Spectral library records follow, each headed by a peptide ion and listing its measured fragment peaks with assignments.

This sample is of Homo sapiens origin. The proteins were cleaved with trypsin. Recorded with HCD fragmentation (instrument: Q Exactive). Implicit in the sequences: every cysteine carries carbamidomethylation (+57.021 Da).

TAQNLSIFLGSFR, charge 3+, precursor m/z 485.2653
120.081 <79.8> imm. F
133.086 <2.9>
145.097 <8.3> a2
158.092 <4.4> y1-NH3
173.092 <4.2> b2
175.119 <14.1> y1
190.098 <2.7>
200.103 <3.2> internal AQ
228.134 <3.9> internal NL
233.165 <17.1> internal IF-CO
243.109 <7.5> internal QN
261.160 <5.9> internal IF
297.155 <3.4>
301.149 <3.0> b3
305.160 <6.7> y2-NH3
306.945 <3.6>
322.187 <2.9> y2
324.956 <3.3>
339.167 <2.7>
356.193 <3.5> internal QNL
392.190 <2.9> y3-NH3
408.187 <3.1>
409.221 <8.6> y3
415.192 <6.6> b4
425.216 <2.7>
431.206 <3.3>
448.227 <4.8> y4-H2O
449.217 <6.9> y4-NH3
466.241 <100.0> y4
467.189 <2.8>
528.276 <7.4> b5
562.297 <3.2> y5-NH3
579.325 <42.0> y5
580.258 <3.9>
597.298 <11.2> b6-H2O
598.289 <4.7> b6-NH3
615.309 <3.5> b6
710.382 <8.6> b7-H2O
726.394 <29.0> y6
839.470 <5.5> y7
Certainty: 99%

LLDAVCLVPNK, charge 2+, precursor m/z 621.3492
129.102 <8.6> y1-H2O
130.087 <3.6> y1-NH3
136.076 <3.2>
147.113 <3.9> y1
159.092 <13.3>
187.071 <6.6> internal DA
199.180 <53.5> a2
212.103 <14.3> internal PN
227.175 <18.6> b2
260.107 <3.2> internal VC
261.155 <9.5> y2
274.122 <6.3> internal CL
286.140 <6.8> internal DAV
300.156 <11.0> internal LDA
340.198 <3.4> y3-H2O
341.181 <11.1> y3-NH3
342.202 <18.4> b3
358.164 <3.3>
358.208 <100.0> y3
369.184 <3.7>
373.189 <9.7> internal VCL
399.223 <6.5> internal LDAV
404.197 <3.5>
413.241 <7.1> b4
444.233 <5.0>
457.276 <8.9> y4
460.220 <7.1>
468.245 <3.2>
516.253 <6.9>
559.253 <11.1>
585.277 <3.2>
676.288 <7.4>
730.385 <12.8> y6
822.377 <3.3>
829.456 <9.8> y7
830.473 <6.0>
861.398 <6.5>
862.414 <7.5>
918.413 <7.4>
1015.526 <13.5> y9
Certainty: 99%

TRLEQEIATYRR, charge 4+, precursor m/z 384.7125
120.081 <7.7>
123.117 <17.3>
129.052 <7.4>
129.102 <8.9>
136.076 <52.5> imm. Y
158.093 <13.0> y1-NH3
175.119 <100.0> y1
193.097 <8.4>
193.138 <28.1>
202.107 <65.0>
215.139 <12.1> internal LE-CO
225.043 <33.6>
239.094 <11.7>
241.082 <12.2>
241.128 <58.9> b2-NH3
243.133 <9.3> internal LE
250.988 <11.8>
258.156 <73.3> b2
284.185 <14.8>
288.203 <15.9>
299.060 <8.9>
299.527 <8.6>
302.195 <9.8>
317.880 <16.4>
324.680 <9.3> y5-H2O²⁺
333.686 <71.9> y5²⁺
334.728 <15.5>
371.239 <17.2> b3
390.230 <70.7> y6²⁺
445.745 <16.2> y7-H2O²⁺
454.749 <40.0> y7²⁺
472.288 <12.6> a4
477.256 <13.2> y3-NH3
500.282 <36.8> b4
510.267 <39.9> y8-NH3²⁺
518.780 <16.0> y8²⁺
565.782 <12.9>
578.303 <10.4> y4-NH3
649.343 <14.0> y5-NH3
685.386 <13.5>
Certainty: 99%